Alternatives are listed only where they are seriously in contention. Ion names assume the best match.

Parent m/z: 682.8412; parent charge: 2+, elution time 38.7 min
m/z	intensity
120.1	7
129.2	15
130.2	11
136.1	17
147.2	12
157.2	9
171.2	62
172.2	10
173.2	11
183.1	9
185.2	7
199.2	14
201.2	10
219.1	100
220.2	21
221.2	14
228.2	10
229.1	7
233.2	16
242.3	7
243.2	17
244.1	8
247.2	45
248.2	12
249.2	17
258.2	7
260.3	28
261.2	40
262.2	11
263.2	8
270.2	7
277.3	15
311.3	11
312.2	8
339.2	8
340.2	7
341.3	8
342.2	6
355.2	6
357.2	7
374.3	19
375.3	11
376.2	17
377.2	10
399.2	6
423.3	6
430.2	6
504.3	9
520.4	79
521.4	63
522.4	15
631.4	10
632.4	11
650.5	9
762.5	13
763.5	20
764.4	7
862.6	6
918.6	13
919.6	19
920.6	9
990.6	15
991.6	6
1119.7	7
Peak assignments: y1 +K 147.2, y2 +L 260.3, y3 +Y 423.3, y4 +P 520.4, y6 +LE 762.5, y8 +GV 918.6, b2 +DM 247.2, b3 +E 376.2, b5 +AG 504.3, y1-H2O 129.2, y2-H2O 242.3, y2-NH3 243.2, y5-H2O 631.4, y5-NH3 632.4, b4-NH3 430.2, a2 219.1, Imm-Y 136.1
Proposed sequence: DMEAGVLEPYLK
Reliability: 99%
Modifications: none; Formula: C61H97N13O20S; Bond coverage: 9 of 11; Protein match: Protein disulfide-isomerase (LOC409911, A0A7M7TFL1); Organism: Apis mellifera; Measured neutral mass: 1363.668 Da; Order taken from the database: D1-M2, L7-E8

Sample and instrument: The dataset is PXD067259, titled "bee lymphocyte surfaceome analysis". The sample was taken from Apis mellifera. Conditions of this sample: material: hemocytes; extract: cell-surface tryptic shaving peptides. The proteins were cleaved with trypsin. Acquisition details: instrument Orbitrap Exploris 240, fragmentation HCD. The fragment scans are low resolution (about ±0.5 m/z).